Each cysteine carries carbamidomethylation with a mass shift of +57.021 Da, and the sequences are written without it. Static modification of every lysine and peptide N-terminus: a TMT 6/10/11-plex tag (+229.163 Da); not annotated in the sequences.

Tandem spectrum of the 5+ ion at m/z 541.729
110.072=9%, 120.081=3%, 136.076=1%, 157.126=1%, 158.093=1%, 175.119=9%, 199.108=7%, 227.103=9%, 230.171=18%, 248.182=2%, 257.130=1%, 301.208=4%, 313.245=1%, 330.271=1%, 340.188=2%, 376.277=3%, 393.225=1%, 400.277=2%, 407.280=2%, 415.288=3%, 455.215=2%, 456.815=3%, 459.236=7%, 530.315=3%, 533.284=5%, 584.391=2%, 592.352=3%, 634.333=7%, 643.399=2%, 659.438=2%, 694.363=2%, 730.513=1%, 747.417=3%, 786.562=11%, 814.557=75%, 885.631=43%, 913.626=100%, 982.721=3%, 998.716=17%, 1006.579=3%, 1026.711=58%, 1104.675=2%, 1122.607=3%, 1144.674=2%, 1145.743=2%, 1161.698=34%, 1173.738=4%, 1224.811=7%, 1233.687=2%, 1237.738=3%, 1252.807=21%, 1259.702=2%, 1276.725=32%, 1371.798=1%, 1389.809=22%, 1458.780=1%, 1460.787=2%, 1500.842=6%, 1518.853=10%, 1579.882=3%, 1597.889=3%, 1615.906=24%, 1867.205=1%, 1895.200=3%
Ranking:
#1 AVGKVIPELNGKLTGM(+15.99)AFR | 90%
Molecular formula: C114[13C]12H213N28[15N]3O31S | Calculated mass: 2703.6078 Da | Explained intensity: 71% | Bond coverage: 8 of 18 | Neutral mass: 2703.609 Da | Stretches of unproven order: G3-K4, P7-E8, L9-M16, A17-F18
Matched peaks: 913.626 -> b5 | 814.557 -> b4 | 1026.711 -> b6 | 885.631 -> a5 | 1161.698 -> y9-CH4SO | 1252.807 -> b8 | 230.171 -> intact tag | 998.716 -> a6 | 786.562 -> a4 | 227.103 -> internal PE | 175.119 -> y1 | 199.108 -> internal PE-CO | 634.333 -> y6-CH4SO | 1224.811 -> a8 | 533.284 -> y5-CH4SO | 301.208 -> b1 | 120.081 -> immonium F | 415.288 -> internal GK | 747.417 -> y7-CH4SO | 400.277 -> b2 | 1144.674 -> y17-NH3^2 | 1104.675 -> y8-CH4SO | 340.188 -> internal IPE | 393.225 -> y3 | 158.093 -> y1-NH3

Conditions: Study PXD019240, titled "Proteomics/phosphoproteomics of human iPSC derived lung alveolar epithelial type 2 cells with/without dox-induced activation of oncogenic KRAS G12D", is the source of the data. The sample is from Homo sapiens. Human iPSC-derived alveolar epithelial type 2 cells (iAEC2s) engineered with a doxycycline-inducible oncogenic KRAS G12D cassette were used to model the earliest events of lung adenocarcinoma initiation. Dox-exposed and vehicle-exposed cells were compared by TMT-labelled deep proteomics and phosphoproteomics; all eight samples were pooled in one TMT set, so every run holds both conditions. Sample details: strain: iPSC line with NKX2-1 GFP and SFTPC tdTomato reporters; material: iPSC-derived alveolar epithelial type 2 cells; genotype: doxycycline-inducible KRAS G12D in AAVS1; extract: whole proteome; tmt mix: doxycycline vs vehicle. Digestion enzyme: trypsin. MS instrument: Q Exactive HF-X. Note that fragments of known charge are reported as if singly charged.